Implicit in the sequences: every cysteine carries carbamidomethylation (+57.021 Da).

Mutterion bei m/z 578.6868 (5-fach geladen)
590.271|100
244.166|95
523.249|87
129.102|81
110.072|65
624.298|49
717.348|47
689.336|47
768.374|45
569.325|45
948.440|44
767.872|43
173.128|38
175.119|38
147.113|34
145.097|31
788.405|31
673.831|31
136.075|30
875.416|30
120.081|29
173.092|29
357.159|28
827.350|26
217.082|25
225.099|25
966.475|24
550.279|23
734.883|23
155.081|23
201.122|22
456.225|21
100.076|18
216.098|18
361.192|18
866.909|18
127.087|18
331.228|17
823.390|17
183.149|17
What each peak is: 175.119 -> y1+, 361.192 -> y2+, 966.475 -> y7+, 624.298 -> y10++, 673.831 -> y11++, 216.098 -> b3+, 110.072 -> immonium H, 120.081 -> immonium F
Call: ASGDEKGPALTVSQTTVSGHSDKQFWR, possible, 60%
Precursor neutral mass: 2888.398 Da

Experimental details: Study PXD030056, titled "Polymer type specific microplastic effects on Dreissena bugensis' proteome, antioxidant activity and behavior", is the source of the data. The sample derives from Dreissena rostriformis bugensis. The sample: material: digestive gland. The proteins were cleaved with trypsin. Instrument used: Q Exactive HF-X.